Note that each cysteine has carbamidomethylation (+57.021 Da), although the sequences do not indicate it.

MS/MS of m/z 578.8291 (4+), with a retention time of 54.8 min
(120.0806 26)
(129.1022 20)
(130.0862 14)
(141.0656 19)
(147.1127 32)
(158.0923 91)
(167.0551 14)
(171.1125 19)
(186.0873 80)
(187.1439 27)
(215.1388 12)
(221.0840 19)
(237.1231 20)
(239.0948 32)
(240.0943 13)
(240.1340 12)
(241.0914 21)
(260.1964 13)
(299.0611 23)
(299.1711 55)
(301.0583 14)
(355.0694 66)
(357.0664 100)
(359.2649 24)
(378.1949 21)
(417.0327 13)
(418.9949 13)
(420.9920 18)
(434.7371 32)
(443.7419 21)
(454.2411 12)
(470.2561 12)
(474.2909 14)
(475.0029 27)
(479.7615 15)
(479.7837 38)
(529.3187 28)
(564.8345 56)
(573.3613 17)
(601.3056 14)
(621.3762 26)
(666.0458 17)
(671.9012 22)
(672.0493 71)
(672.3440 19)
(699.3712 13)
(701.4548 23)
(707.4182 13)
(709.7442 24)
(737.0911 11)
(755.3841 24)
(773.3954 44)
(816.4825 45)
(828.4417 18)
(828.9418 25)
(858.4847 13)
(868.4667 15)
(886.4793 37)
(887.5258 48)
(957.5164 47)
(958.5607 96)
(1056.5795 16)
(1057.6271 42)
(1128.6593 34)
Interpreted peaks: 147.1127 y1 +K, 260.1964 y2 +L, 359.2649 y3 +V, 474.2909 y4 +D, 573.3613 y5 +V, 701.4548 y6 +K, 816.4825 y7 +D, 887.5258 y8 +A, 958.5607 y9 +A, 479.7837 y9++, 1057.6271 y10 +V, 529.3187 y10++, 1128.6593 y11 +A, 564.8345 y11++, 621.3762 y12++ +I, 671.9012 y13++ +T, 707.4182 y14++ +A, 672.0493 y19+++, 709.7442 y20+++ +I, 186.0873 b2 +NA, 299.1711 b3 +I, 129.1022 y1-H2O, 130.0862 y1-NH3, 158.0923 a2, 171.1125 int. AV, 187.1439 int. TI-CO, 215.1388 int. TI, 454.2411 int. PREA, 601.3056 int. PREAF, 672.3440 int. PREAFA, 120.0806 imm F
Candidates, best first: {"NAIPREAFATIAVAADKVDVLK": "98%"}
Modifications: none; Chemical formula: C104H174N28O31; Calculated monoisotopic mass: 2311.2900 Da; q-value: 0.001; Observed mass: 2311.287 Da; Order not shown by the fragments: N1-A2, P4-F8

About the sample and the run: Sample species: Escherichia coli. The sample: material: Fanconi anaemia monoubiquitin ligase complex; extract: SCX fractionation; fraction: SCX 17. Enzyme used for proteolysis: trypsin. Mass spectrometer: Q Exactive.